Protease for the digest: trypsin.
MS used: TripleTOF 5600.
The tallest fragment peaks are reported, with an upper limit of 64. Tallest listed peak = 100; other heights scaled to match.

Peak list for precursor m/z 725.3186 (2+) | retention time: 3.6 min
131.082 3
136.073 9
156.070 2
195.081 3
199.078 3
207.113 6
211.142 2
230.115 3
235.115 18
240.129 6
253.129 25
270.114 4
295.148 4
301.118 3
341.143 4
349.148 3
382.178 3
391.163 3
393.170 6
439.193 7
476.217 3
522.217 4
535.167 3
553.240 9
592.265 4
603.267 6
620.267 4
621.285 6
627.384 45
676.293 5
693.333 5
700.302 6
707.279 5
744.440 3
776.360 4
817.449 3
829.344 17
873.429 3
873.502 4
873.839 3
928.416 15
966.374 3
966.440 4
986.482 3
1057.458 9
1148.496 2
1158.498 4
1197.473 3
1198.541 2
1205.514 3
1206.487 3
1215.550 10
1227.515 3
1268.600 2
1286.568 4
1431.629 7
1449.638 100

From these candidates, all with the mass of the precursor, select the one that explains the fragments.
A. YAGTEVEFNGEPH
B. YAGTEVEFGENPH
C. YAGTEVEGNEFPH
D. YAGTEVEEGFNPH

YAGTEVEFNGEPH, choice A. b and y ions matched to peaks: 14 for A, 12 for B, 11 for C and 11 for D.

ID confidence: 99%
Ions assigned:
| m/z | ion |
|---|---|
| 136.073 | imm(Y) |
| 207.113 | a2 |
| 230.115 | internal-AGT |
| 253.129 | y2 |
| 382.178 | y3 |
| 391.163 | internal-EFN |
| 393.170 | b4 |
| 439.193 | y4 |
| 522.217 | b5 |
| 553.240 | y5 |
| 603.267 | b6-18 |
| 621.285 | b6 |
| 700.302 | y6 |
| 829.344 | y7 |
| 928.416 | y8 |
| 1057.458 | y9 |
| 1158.498 | y10 |
| 1215.550 | y11 |
| 1286.568 | y12 |